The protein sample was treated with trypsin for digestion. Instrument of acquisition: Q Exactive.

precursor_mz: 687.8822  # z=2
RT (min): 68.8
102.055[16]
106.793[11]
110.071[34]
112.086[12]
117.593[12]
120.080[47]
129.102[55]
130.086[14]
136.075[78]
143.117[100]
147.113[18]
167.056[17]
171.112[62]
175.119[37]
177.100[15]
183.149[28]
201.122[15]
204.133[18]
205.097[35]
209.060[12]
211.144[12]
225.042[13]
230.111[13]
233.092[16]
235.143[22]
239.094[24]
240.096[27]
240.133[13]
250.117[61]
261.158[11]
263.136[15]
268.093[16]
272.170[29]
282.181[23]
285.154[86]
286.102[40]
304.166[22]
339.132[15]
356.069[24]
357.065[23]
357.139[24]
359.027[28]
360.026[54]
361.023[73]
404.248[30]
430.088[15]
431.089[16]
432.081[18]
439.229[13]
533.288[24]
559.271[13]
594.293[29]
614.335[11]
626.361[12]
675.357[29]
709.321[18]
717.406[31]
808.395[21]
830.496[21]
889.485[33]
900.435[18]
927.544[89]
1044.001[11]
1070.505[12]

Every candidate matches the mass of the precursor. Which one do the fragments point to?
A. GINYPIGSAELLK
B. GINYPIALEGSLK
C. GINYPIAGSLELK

It is B, GINYPIALEGSLK. The b and y ion matches total 6 for A, 8 for B and 6 for C.

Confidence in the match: very strong, 99%
Explained peaks:
147.113  y1
404.248  y4
533.288  y5
717.406  y7
830.496  y8
927.544  y9
171.112  b2
285.154  b3
129.102  y1-H2O
130.086  y1-NH3
143.117  a2
282.181  int PIA
102.055  imm E
136.075  imm Y